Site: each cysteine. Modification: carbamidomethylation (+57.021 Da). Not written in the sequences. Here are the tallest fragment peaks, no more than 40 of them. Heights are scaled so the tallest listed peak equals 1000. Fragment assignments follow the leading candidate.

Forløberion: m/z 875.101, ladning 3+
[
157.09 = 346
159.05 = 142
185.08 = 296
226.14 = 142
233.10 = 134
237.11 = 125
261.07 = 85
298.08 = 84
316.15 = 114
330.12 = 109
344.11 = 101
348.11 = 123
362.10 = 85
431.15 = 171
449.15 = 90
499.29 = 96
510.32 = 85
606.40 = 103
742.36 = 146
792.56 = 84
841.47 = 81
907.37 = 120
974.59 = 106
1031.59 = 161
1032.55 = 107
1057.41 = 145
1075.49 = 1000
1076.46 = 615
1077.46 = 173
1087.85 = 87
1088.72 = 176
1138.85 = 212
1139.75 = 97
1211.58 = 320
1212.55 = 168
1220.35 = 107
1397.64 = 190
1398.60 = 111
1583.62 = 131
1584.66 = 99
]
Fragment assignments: nothing assigned
Best match: no confident match
Neutral mass: 2622.281 Da

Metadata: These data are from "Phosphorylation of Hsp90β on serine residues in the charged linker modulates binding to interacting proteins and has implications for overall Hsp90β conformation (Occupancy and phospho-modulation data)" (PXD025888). Sample species: Homo sapiens. Measurements were performed with Orbitrap Fusion as the instrument. Low-resolution MS/MS; allow 0.5 m/z on fragment masses.